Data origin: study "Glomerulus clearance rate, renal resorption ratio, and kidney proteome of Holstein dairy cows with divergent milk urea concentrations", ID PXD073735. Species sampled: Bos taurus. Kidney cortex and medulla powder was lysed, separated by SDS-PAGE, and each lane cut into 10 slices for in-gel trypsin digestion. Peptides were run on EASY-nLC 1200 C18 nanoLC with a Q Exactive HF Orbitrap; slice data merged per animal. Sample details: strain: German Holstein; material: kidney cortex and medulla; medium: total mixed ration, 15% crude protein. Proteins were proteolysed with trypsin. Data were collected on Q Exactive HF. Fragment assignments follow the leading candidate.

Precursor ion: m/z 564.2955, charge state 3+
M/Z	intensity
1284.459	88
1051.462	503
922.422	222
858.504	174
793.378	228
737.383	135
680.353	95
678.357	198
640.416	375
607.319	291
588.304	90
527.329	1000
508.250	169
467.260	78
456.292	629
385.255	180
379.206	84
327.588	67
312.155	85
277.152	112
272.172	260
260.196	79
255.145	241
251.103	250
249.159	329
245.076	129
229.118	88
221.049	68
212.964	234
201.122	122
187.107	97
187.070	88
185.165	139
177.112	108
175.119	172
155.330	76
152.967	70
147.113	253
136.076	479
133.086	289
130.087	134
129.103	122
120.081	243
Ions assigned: y1 (175.119); y2 (272.172); y3 (385.255); y4 (456.292); y5 (527.329); y6 (640.416); b3 (379.206); b4 (508.250); b5 (607.319); b6 (678.357); b7 (793.378); b8 (922.422); b9 (1051.462); y2-NH3 (255.145); internal-AD (187.070); internal-EV-CO (201.122); internal-EV (229.118); internal-DE (245.076)
Possible sequences:
* HLQEVADEEIAALPR: very high, 99%
Chemical formula: C73H119N21O25
Cleavages seen: 12 of 14
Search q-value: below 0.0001
Protein: Small ribosomal subunit protein uS14m (MRPS14, Q6B860)
Residues: 66-80
Order taken from the database: H1-Q3